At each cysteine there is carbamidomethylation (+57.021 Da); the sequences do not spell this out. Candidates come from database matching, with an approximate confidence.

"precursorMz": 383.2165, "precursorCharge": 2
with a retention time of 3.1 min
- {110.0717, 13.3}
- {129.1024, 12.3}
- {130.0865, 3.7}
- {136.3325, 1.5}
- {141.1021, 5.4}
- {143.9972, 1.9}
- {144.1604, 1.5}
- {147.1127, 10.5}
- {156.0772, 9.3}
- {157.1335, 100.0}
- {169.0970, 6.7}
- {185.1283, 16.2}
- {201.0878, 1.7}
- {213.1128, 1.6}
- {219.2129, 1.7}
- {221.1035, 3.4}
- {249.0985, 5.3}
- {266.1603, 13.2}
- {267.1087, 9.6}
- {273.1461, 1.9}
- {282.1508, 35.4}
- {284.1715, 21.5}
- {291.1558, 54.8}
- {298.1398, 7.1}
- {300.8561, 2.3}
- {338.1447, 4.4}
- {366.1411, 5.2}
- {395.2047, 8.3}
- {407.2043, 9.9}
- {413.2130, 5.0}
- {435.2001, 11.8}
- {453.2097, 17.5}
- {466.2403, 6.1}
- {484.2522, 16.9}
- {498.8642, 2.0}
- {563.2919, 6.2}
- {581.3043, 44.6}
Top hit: AIPAEHK
Assignment confidence: near certain
Molecular formula: C34H56N10O10
Calculated mass: 764.4181 Da
Error: +0.5 ppm
Intensity explained: 88%
Cleavages seen: 5 of 6
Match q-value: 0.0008
From protein: Hemopexin (hpxa, A0A1S3PQV6)
Protein positions: 432-438
Species: Salmo salar
Residues whose order the peaks leave open: A1-I2
Ions assigned: [(147.1127, "y1"), (284.1715, "y2"), (413.2130, "y3"), (484.2522, "y4"), (581.3043, "y5"), (291.1558, "y5^2"), (185.1283, "b2"), (129.1024, "y1-18"), (130.0865, "y1-17"), (266.1603, "y2-18"), (395.2047, "y3-18"), (466.2403, "y4-18"), (563.2919, "y5-18"), (282.1508, "y5-18^2"), (157.1335, "a2"), (141.1021, "internal-PA-28"), (169.0970, "internal-PA"), (201.0878, "internal-AE"), (249.0985, "internal-EH-18"), (267.1087, "internal-EH"), (298.1398, "internal-PAE"), (338.1447, "internal-AEH"), (435.2001, "internal-PAEH"), (110.0717, "imm(H)")]

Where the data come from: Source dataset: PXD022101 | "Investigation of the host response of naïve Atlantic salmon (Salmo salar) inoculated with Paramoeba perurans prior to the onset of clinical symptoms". organism=Salmo salar. Experimental condition: material: blood serum. The digesting enzyme was trypsin. Setup: Q Exactive, HCD.